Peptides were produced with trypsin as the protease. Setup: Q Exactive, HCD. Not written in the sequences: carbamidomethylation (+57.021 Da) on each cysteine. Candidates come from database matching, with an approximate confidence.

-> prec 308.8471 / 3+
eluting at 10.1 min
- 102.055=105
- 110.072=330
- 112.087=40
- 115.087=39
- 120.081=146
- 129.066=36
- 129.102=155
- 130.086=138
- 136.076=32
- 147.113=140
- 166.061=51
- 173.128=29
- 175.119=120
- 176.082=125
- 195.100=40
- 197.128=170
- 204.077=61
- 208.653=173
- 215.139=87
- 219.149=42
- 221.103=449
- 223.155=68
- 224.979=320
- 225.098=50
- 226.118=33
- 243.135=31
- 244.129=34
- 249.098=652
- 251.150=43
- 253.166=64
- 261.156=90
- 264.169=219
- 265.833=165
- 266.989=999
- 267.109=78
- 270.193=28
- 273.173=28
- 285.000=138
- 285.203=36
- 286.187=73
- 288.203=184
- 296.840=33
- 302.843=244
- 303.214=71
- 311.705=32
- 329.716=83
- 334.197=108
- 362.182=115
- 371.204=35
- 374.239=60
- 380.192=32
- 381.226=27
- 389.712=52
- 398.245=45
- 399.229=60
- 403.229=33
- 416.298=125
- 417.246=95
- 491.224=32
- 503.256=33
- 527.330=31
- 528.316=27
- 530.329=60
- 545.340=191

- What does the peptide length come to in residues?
  Length: 7 residues.

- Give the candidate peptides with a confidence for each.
  EHLREIK - fairly high, 90%

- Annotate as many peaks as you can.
  y1 (147.113); y4 (545.340); y4++ (273.173); y5++ (329.716); y6++ (398.245); y6+++ (265.833); b2 (267.109); b3 (380.192); b6++ (389.712); y1-H2O (129.102); y1-NH3 (130.086); y4-H2O (527.330); y4-NH3 (528.316); y4-H2O++ (264.169); b2-H2O (249.098); b3-H2O (362.182); a1 (102.055); precursor-H2O+++ (302.843); imm H (110.072); imm R-NH3 (112.087)